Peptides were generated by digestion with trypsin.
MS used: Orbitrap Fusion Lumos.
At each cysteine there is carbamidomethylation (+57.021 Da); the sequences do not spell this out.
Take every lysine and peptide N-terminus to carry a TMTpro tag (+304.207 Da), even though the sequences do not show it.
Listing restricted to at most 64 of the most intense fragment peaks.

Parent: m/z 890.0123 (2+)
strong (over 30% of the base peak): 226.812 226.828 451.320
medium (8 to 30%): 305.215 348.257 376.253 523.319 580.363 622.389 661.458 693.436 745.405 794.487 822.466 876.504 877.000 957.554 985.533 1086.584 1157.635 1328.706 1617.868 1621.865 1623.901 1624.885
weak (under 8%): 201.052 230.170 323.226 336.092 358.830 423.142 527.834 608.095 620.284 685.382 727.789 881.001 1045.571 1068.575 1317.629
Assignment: AFVAEYTLEK - 99%
Mods: only the fixed ones; Chemical formula: C71[13C]14H133N13[15N]4O23; Intensity explained: 45%; Neutral mass: 1778.010 Da; Order not shown by the fragments: none
Peak annotations: {"y1": 451.32, "b2": 523.32, "b1": 376.25, "b3": 622.39, "b4": 693.44, "b7": 1086.58, "b5": 822.47, "b6": 985.53, "b9": 1328.71, "tag ion": 305.22, "y4": 794.49, "y7": 1157.64, "y5": 957.55, "y2": 580.36, "a1": 348.26, "parent-H2O 2+": 881.00, "b7-H2O": 1068.58}